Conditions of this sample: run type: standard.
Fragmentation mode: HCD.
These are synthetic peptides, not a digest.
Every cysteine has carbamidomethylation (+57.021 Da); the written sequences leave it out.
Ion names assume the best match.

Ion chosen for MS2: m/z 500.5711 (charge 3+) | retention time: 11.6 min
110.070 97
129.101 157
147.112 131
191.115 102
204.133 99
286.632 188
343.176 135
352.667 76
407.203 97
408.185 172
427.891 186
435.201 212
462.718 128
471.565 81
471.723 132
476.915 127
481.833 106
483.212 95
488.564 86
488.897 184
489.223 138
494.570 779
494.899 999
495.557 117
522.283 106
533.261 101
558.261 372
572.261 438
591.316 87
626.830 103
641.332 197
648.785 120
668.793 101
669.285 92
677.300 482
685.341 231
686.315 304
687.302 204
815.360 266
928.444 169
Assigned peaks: 110.070: immonium H | 129.101: y1-H2O | 147.112: y1 | 204.133: y2 | 286.632: y5++ | 343.176: y6++ | 407.203: y7++ | 408.185: b7++ | 435.201: y4 | 462.718: y8-H2O++ | 471.723: y8++ | 494.570: parent-H2O+++ | 494.899: parent-NH3+++ | 533.261: b9++ | 558.261: b5 | 572.261: y5 | 648.785: b11++ | 668.793: b12-NH3++ | 669.285: b6-H2O | 677.300: b12++ | 685.341: y6 | 686.315: y12++ | 687.302: b6 | 815.360: b7 | 928.444: b8
Interpretation: QRSADEQLHCAGK
Estimated confidence: 99%
Mods: only the fixed ones | Error: -2.1 ppm | Explained intensity: 78% | Bond coverage: 8 of 12